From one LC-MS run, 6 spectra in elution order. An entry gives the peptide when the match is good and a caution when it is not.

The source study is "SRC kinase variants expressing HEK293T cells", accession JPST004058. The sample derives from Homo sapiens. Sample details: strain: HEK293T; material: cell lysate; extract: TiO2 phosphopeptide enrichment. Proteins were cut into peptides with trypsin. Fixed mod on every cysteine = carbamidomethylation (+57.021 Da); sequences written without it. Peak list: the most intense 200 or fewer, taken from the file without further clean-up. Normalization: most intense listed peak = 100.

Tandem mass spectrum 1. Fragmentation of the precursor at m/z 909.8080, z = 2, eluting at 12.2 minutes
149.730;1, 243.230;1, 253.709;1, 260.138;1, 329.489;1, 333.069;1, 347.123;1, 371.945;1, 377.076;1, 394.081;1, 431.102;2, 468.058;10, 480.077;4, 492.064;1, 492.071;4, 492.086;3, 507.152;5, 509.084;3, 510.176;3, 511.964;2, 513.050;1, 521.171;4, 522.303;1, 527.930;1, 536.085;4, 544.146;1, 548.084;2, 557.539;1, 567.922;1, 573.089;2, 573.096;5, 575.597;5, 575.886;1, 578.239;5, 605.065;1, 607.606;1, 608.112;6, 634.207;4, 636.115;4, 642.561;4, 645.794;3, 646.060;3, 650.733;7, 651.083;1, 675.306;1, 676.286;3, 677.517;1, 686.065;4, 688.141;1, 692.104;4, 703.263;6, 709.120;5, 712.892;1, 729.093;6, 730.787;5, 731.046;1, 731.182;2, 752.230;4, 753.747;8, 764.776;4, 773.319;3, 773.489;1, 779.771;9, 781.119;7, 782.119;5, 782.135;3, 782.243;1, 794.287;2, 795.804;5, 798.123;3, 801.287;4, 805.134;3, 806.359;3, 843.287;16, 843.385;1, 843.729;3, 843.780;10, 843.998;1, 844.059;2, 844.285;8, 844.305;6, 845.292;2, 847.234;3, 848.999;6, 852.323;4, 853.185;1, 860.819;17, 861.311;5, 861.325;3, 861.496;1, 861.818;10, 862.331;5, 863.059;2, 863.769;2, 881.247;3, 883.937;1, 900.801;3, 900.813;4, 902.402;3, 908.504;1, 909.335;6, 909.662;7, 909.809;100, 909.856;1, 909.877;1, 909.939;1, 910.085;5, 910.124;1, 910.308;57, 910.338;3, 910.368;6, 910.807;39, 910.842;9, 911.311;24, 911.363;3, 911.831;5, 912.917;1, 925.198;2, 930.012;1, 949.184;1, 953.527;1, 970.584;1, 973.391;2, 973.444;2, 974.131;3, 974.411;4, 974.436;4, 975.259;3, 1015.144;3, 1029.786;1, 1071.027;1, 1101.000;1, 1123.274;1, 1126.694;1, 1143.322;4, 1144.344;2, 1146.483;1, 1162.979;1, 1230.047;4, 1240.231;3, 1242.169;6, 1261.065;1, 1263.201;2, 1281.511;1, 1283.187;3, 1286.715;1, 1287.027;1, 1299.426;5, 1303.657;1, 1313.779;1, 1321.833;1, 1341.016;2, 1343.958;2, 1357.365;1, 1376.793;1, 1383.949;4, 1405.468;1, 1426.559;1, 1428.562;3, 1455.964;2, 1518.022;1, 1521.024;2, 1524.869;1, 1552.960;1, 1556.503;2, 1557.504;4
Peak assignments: 507.15 [y4], 731.18 [y6 +GS(+79.97)], 1143.32 [y10], 1299.43 [y11 +R], 1557.50 [y13 +EE], 773.32 [b6], 973.39 [b8 +AE], 1556.50 [b13], 843.29 [b14^2 +E], 794.29 [b14-H3PO4^2], 860.82 [prec-H3PO4^2], 900.80 [prec-H2O^2], 861.33 [prec-H3PO4^2 13C]
Match: TCEERPAEDGS(+79.97)DEED (prob. 99%)
Modified residues: phosphorylation on S11
Chemical formula: C65H100N19O38PS
Calculated mass: 1817.5935 Da
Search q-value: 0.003

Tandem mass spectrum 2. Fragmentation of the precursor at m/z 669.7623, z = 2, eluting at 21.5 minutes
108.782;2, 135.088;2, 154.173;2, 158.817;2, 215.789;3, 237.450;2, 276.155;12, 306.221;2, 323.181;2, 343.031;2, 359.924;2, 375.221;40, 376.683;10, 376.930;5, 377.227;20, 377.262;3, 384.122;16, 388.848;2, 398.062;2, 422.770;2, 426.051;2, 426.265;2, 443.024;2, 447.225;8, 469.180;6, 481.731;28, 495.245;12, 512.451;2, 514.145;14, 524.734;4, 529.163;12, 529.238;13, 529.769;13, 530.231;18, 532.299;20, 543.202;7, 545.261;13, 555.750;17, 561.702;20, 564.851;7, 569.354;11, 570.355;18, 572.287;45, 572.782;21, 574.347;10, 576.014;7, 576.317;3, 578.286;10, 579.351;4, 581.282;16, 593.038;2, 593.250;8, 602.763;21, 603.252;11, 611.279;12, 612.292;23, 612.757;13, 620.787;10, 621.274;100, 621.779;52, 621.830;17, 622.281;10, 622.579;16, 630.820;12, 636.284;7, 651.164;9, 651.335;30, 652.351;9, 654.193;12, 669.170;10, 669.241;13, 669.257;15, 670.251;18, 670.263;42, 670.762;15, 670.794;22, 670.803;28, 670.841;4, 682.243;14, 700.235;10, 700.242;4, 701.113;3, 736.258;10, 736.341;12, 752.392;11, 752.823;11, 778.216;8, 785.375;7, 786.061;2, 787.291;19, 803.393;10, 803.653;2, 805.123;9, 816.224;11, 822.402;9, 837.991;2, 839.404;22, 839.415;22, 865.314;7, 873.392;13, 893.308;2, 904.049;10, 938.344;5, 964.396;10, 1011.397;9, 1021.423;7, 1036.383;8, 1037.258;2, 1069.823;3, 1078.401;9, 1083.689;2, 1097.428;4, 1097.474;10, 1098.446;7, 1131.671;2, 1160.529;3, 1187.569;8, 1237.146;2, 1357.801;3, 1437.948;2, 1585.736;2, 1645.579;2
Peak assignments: 276.16 [y2 +EK], 375.22 [y3 +V], 651.34 [y5 +EF], 752.39 [y6 +T], 839.42 [y7 +S], 816.22 [b7], 822.40 [y7-NH3], 555.75 [y10-H3PO4^2], 865.31 [b8-H3PO4], 964.40 [b9-H3PO4], 669.26 [prec^2]
Match: EDS(+79.97)SSTEFVEK as its M+1 isotope (prob. 50%); alternatively EDSS(+79.97)STEFVEK as its M+1 isotope (prob. 25%)
The peaks do not settle the modification site.

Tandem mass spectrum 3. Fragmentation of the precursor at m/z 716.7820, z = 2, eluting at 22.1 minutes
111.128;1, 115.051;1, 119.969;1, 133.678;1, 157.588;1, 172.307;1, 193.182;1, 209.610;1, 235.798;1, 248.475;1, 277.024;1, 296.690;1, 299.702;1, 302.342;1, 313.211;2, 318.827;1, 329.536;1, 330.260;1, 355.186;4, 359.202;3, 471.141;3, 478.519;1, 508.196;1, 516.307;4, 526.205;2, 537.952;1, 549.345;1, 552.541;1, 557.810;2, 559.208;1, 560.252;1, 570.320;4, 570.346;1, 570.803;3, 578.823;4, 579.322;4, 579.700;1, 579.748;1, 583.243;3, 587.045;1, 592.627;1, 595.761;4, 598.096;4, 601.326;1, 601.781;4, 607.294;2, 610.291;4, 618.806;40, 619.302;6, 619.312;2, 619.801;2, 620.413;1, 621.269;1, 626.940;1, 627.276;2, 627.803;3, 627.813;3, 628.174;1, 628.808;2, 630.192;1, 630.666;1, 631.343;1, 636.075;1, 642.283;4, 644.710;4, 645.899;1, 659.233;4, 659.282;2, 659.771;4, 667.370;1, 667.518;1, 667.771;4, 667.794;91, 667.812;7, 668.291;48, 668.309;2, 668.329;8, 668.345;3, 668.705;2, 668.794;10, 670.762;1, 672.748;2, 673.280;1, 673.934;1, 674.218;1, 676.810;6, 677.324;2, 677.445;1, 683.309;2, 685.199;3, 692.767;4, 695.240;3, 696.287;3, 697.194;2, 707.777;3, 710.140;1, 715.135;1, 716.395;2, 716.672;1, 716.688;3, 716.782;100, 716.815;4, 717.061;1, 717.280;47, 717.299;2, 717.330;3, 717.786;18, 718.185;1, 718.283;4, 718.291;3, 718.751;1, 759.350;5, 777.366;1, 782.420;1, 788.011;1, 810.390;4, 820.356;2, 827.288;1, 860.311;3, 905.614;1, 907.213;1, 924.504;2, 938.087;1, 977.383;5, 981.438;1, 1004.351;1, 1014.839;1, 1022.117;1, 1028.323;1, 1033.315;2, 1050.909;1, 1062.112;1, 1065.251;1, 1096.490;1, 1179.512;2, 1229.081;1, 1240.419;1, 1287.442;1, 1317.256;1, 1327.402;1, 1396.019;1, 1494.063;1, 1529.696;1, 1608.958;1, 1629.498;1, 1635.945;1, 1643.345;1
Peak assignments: 359.20 [y3 +PSR], 526.21 [y4 +S(+79.97)], 313.21 [b2 +RR], 627.28 [b4 +S(+79.97)F], 508.20 [y4-H2O], 621.27 [y5-H2O], 696.29 [b5-H3PO4], 1240.42 [b9-H2O], 667.79 [prec-H3PO4^2], 707.78 [prec-H2O^2], 716.78 [prec^2], 668.29 [prec-H3PO4^2 13C], 717.28 [prec^2 13C], 717.79 [prec^2 13C2], 718.28 [prec^2 13C3], 718.29 [prec^2 13C3]
Match: RRS(+79.97)FS(+79.97)IS(+79.97)PSR (prob. 50%)

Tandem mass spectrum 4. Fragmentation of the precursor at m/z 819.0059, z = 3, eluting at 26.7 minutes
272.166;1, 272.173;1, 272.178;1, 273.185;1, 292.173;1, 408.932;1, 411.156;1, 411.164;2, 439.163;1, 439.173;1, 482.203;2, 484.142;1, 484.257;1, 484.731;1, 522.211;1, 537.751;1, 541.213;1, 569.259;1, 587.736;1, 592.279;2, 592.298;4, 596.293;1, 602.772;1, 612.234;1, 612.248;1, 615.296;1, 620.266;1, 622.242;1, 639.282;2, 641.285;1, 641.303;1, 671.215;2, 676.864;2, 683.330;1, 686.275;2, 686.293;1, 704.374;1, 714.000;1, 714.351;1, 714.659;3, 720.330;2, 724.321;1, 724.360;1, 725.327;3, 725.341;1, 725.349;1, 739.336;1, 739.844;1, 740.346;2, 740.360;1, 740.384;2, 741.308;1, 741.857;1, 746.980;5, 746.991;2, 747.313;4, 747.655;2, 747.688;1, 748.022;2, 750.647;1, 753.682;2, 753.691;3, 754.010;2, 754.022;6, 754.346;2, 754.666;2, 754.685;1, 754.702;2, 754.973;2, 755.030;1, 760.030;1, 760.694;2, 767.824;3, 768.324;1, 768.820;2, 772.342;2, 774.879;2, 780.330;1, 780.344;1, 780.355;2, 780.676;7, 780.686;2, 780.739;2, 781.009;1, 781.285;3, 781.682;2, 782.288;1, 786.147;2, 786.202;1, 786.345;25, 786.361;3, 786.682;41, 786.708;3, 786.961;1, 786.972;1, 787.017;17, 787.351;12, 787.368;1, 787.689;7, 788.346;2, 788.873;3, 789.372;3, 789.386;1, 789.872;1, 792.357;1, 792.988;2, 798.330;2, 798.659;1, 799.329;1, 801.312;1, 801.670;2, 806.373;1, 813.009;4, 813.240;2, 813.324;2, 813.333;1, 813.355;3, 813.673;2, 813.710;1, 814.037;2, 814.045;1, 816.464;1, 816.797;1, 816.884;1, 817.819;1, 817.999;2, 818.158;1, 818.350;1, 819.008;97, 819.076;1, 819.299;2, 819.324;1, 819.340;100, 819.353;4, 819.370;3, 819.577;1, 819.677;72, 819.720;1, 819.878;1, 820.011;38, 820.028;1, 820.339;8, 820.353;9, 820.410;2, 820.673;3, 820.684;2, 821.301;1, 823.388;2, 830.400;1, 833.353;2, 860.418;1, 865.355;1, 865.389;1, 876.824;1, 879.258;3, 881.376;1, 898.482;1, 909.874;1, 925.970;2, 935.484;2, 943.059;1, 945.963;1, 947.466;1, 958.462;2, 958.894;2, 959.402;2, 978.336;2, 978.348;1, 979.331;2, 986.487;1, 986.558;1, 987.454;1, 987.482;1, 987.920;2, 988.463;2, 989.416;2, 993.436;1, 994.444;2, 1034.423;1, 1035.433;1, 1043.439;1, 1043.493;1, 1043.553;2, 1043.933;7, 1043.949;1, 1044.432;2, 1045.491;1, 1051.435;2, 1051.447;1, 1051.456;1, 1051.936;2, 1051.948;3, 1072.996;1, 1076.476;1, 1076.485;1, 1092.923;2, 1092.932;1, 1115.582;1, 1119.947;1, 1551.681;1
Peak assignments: 272.17 [y2 +PR], 439.17 [y3 +S(+79.97)], 879.26 [y7], 978.34 [y8 +V], 587.74 [y10^2 +PV], 1051.44 [y18^2], 1119.95 [y19^2 +H], 746.98 [y19^3], 411.16 [b4], 482.20 [b5 +A], 724.32 [b7 +EI], 823.39 [b8 +V], 641.29 [b11^2 +YKS(+79.97)], 739.34 [b13^2 +PV], 788.87 [b14^2 +V], 522.21 [y4-H2O], 781.29 [y7-H3PO4], 1076.49 [y10-H3PO4], 622.24 [y11-H3PO4^2], 686.29 [y12-H3PO4^2], 767.82 [y13-H3PO4^2], 484.73 [b9-H2O^2], 592.30 [b11-H3PO4^2], 780.36 [b14-NH3^2], 1043.44 [b19-H3PO4^2], 786.35 [prec-H3PO4^3], 813.01 [prec-H2O^3], 813.33 [prec-NH3^3], 819.01 [prec^3], 739.84 [b13^2 13C], 740.35 [b13^2 13C2], 747.31 [y19^3 13C], 768.32 [y13-H3PO4^2 13C], 768.82 [y13-H3PO4^2 13C2], 782.29 [y7-H3PO4 13C], 786.68 [prec-H3PO4^3 13C], 789.37 [b14^2 13C], 789.87 [b14^2 13C2], 813.67 [prec-NH3^3 13C], 979.33 [y8 13C], 1051.94 [y18^2 13C]
Match: TDHGAEIVYKS(+79.97)PVVS(+79.97)GDTS(+79.97)PR (prob. 45%); alternatively TDHGAEIVYKS(+79.97)PVVSGDT(+79.97)S(+79.97)PR (prob. 15%); alternatively TDHGAEIVYKS(+79.97)PVVS(+79.97)GDT(+79.97)SPR (prob. 5%)
The peaks do not settle the modification site.

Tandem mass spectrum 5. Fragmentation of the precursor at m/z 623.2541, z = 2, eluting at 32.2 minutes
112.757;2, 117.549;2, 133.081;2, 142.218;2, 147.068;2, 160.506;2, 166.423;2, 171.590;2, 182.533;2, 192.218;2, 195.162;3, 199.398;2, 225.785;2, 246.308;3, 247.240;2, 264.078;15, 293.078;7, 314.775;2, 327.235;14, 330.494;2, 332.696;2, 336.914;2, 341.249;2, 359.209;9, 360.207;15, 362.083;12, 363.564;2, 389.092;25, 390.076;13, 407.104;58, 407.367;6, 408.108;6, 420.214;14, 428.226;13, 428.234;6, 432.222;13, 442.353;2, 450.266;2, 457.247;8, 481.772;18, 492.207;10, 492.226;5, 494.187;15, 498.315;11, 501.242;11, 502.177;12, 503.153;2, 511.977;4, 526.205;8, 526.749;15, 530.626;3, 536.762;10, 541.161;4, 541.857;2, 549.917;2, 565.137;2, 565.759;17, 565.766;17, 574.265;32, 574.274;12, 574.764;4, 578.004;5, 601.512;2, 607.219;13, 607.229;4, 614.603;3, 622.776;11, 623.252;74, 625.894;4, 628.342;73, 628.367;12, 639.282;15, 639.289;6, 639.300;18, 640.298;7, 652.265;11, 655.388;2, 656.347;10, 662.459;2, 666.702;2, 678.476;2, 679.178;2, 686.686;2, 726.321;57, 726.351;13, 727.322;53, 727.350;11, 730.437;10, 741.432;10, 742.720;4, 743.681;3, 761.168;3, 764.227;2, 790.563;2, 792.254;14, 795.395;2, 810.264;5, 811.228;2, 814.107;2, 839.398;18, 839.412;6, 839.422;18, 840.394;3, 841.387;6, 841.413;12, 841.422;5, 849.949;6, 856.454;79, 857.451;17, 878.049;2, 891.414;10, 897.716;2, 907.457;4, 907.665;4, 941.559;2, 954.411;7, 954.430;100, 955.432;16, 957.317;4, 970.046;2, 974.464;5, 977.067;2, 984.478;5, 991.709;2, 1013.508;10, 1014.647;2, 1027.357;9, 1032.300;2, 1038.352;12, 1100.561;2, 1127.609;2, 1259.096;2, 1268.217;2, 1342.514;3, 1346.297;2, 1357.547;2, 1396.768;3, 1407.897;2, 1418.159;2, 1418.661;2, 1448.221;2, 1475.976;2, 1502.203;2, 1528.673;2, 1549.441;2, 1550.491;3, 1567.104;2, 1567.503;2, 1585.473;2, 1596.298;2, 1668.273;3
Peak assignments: 359.21 [y3 +PSR], 526.21 [y4 +S(+79.97)], 639.29 [y5 +L], 726.32 [y6 +S], 839.40 [y7 +I], 420.21 [y7^2], 954.43 [y8 +D], 407.10 [b3 +CMD], 607.22 [b5 +IS], 428.23 [y4-H3PO4], 628.34 [y6-H3PO4], 741.43 [y7-H3PO4], 856.45 [y8-H3PO4], 389.09 [b3-H2O], 502.18 [b4-H2O], 574.27 [prec-H3PO4^2], 623.25 [prec^2], 408.11 [b3 13C], 574.76 [prec-H3PO4^2 13C], 727.32 [y6 13C], 840.39 [y7 13C], 857.45 [y8-H3PO4 13C], 955.43 [y8 13C]
Match: CMDISLS(+79.97)PSR (prob. 95%)
Modified residues: phosphorylation on S7
Chemical formula: C46H81N14O20PS2
Calculated mass: 1244.4931 Da
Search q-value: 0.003

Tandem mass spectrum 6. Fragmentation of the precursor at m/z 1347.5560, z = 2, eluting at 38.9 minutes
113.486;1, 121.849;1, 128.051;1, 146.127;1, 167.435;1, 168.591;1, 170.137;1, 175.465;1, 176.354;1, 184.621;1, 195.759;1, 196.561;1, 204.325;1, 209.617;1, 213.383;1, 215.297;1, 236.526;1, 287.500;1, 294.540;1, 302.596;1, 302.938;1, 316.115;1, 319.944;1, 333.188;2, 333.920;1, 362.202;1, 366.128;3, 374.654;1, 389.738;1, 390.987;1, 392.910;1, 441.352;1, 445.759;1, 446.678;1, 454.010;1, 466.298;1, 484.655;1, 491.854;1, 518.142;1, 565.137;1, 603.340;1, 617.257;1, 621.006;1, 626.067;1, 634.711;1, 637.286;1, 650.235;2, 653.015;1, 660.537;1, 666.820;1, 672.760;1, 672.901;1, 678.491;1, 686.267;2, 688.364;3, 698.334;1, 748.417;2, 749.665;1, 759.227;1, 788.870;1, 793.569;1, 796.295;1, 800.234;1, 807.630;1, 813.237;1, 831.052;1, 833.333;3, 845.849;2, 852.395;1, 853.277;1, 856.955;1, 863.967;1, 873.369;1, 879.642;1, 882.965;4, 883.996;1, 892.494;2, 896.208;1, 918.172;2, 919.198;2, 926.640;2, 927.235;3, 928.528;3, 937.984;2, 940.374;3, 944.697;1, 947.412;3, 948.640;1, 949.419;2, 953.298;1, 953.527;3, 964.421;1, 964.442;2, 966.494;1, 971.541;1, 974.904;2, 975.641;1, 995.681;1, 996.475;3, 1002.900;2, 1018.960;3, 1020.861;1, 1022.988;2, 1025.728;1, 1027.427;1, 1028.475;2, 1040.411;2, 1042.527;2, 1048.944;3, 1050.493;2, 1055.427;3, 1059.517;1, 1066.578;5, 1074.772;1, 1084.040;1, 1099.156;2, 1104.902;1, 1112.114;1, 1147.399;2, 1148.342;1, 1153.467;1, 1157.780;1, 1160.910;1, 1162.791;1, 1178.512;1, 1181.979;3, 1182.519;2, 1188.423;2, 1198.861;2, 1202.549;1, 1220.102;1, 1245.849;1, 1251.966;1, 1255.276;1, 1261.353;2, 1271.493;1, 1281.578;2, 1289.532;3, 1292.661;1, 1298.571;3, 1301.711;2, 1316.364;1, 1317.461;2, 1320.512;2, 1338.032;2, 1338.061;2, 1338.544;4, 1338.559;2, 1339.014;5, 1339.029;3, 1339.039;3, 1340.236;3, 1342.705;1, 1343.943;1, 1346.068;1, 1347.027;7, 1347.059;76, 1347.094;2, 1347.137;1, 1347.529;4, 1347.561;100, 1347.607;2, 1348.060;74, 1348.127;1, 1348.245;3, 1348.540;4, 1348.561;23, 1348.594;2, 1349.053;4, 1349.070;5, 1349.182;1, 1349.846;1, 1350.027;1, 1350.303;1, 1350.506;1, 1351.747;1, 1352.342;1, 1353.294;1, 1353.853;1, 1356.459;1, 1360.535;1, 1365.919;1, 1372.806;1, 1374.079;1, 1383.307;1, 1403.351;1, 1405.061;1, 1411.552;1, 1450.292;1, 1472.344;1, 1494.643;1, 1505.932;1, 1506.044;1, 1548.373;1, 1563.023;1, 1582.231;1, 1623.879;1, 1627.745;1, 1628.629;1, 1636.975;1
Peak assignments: 333.19 [y3 +GTR], 940.37 [y8], 1027.43 [y9 +S], 1271.49 [y11 +DE], 1628.63 [y14 +EEV], 964.42 [b9], 686.27 [b7-H2O], 833.33 [b8-H2O], 1338.06 [prec-H2O^2], 1347.06 [prec^2], 1338.56 [prec-H2O^2 13C]
Match: ESSSPESFITEEVDESSS(+79.97)PQQGTR as its M+1 isotope (prob. 40%); alternatively ESSSPESFITEEVDES(+79.97)SSPQQGTR as its M+1 isotope (prob. 10%); alternatively ESSSPESFITEEVDESS(+79.97)SPQQGTR as its M+1 isotope (prob. 10%)
The peaks do not settle the modification site.